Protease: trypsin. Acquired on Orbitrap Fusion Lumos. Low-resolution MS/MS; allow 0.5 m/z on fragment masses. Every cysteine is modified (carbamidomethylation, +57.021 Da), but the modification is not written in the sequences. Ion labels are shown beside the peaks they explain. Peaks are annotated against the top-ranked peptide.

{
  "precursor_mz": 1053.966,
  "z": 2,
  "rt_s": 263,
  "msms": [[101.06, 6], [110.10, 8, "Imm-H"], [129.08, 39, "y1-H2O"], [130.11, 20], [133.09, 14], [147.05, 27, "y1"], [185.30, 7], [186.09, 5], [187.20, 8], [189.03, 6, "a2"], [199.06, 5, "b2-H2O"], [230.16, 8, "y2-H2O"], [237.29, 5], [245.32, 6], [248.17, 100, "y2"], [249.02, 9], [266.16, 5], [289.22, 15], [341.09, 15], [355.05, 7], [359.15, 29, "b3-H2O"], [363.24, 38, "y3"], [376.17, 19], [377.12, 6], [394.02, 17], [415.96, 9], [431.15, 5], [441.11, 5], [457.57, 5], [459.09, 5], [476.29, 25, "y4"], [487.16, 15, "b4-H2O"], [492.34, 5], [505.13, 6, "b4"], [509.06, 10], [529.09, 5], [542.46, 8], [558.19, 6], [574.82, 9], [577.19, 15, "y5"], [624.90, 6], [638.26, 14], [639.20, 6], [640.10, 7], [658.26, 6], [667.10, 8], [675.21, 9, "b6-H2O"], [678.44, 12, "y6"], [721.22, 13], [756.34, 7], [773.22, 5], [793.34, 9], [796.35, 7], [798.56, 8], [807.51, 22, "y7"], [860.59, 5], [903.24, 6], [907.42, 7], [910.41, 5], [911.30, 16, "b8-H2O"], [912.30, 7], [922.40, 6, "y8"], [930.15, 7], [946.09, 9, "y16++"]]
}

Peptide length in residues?
Number of residues: 18.

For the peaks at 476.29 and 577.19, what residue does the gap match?
The spacing of 100.90 matches threonine (T), whose residue mass is 101.05.

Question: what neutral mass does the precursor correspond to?
Evaluating 2 × (m/z − 1.00728) gives 2105.917 Da.

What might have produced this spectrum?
{"ESCQSTVHQQDETTIDTK": "99%"}

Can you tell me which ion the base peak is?
At m/z 248.17: y2, corresponding to the last 2 residues (TK), charge 1+.

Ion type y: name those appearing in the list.
y1, y2, y3, y4, y5, y6, y7, y8 and y16.

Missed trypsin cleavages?
The peptide contains none.